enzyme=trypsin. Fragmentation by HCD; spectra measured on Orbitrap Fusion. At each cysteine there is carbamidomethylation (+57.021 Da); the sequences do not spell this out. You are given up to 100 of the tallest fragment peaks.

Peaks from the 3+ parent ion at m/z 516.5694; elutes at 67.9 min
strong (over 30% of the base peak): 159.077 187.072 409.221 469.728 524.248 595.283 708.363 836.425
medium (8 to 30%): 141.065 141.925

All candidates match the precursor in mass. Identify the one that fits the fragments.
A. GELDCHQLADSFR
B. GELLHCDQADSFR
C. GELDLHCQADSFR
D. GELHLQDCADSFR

Select A (GELDCHQLADSFR). Looking at matched b and y ions, we get 6 for A, 4 for B, 4 for C and 4 for D.

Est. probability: 99%
Fragment ions:
159.077  a2
187.072  b2
409.221  y3
524.248  y4
595.283  y5
708.363  y6
836.425  y7